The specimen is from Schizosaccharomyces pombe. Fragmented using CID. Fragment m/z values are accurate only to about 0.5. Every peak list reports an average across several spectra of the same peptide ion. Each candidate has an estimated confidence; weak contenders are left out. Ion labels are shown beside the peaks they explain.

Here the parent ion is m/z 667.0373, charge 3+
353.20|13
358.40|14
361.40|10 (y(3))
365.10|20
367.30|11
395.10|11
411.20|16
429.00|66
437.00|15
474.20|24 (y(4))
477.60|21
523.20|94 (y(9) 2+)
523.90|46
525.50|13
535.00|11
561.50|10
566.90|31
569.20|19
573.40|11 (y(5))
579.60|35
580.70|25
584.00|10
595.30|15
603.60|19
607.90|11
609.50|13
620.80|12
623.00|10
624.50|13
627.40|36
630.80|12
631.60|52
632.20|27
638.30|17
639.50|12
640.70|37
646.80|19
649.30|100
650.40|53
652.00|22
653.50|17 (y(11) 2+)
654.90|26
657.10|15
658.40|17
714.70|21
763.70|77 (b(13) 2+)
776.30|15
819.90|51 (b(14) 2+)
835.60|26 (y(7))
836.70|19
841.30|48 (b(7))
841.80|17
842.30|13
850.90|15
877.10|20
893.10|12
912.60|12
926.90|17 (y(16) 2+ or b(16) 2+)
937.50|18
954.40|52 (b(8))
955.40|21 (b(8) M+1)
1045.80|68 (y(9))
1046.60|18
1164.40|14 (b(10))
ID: FGM[Oxidation]NLDFLPLYVVIITK
Match probability: 99%
Theoretical neutral mass: 1998.0900 Da
Explained intensity: 33%
Protein's organism: Schizosaccharomyces pombe